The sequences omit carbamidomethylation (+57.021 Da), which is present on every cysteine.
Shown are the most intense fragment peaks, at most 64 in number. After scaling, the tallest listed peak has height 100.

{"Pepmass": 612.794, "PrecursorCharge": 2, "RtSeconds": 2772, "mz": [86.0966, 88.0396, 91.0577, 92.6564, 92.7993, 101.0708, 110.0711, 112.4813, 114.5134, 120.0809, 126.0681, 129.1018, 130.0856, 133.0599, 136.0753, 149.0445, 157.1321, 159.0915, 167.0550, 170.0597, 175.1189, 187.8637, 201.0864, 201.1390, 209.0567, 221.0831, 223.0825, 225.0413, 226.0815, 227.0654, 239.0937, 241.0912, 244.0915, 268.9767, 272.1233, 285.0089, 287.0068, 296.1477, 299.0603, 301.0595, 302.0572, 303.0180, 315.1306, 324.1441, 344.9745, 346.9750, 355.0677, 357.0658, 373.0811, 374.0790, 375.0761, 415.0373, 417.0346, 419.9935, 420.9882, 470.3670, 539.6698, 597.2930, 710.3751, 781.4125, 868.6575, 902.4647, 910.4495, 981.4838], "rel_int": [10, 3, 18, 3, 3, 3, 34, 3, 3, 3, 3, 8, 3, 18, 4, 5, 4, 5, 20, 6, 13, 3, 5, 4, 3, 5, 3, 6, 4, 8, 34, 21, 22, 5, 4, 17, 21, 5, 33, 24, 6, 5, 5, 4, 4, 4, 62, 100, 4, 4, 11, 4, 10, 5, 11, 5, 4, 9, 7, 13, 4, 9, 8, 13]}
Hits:
  DQAEALSSTFR, 0.99
Mods: none
Molecular formula: C51H81N15O20
Backbone bonds with an ion: 6 of 10
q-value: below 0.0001
Measured neutral mass: 1223.573 Da
Labelled peaks:
86.0966 L/I immonium
88.0396 a1
101.0708 Q immonium
120.0809 F immonium
175.1189 y1
226.0815 b2-H2O
227.0654 b2-NH3
244.0915 b2
315.1306 b3
597.2930 y5
710.3751 y6
781.4125 y7
910.4495 y8
981.4838 y9

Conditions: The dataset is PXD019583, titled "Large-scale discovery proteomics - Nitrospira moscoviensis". The sample comes from Nitrospira moscoviensis. Recorded for this sample: run type: fraction series; strain: M-1; genome: NZ_CP011801.1; material: cells; medium: NOB mineral salts medium with nitrite; setting: membrane bioreactor, steady state; extract: soluble protein fraction, high pH reversed-phase fractionated; fraction: high pH fraction 8. The protease here was trypsin. What were the spectra measured on? Q Exactive.